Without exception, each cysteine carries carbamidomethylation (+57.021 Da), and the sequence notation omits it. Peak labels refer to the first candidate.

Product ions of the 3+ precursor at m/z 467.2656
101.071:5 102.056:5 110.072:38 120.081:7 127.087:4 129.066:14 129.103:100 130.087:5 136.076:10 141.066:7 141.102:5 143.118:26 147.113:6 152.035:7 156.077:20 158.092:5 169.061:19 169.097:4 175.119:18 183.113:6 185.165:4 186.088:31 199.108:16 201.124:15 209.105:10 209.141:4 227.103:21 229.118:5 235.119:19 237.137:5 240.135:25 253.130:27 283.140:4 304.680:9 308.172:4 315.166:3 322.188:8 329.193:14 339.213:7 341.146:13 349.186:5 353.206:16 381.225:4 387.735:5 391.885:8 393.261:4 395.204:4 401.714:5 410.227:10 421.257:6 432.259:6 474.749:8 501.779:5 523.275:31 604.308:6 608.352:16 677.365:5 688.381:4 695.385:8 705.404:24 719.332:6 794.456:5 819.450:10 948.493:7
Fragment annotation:
101.071	immonium Q
110.072	immonium H
156.077	y1
158.092	a2
169.061	b2-17
186.088	b2
235.119	y2-18
253.130	y2
308.172	int(AHV)
315.166	int(NSI)
322.188	int(LAH)
353.206	b7^2+
381.225	y3
401.714	b8-17^2+
410.227	b8^2+
421.257	int(VLAH)
501.779	y9^2+
688.381	b7-17
695.385	y6
705.404	b7
794.456	y7
819.450	b8
Ranked matches:
1. GQVLAHVNSIKPH, firm, 99%
Modified residues: none
Precursor error: +1.3 ppm
Cleavages seen: 8 of 12
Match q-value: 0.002
Precursor neutral mass: 1398.775 Da
Residues whose order the peaks leave open: G1-Q2, V3-L4, A5-H6, S9-I10

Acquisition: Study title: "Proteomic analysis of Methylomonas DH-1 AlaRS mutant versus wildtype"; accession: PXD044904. Taxon: Methylomonas sp. The proteins underwent trypsin digestion. The instrument in this experiment was Q Exactive Plus; ions were fragmented by HCD.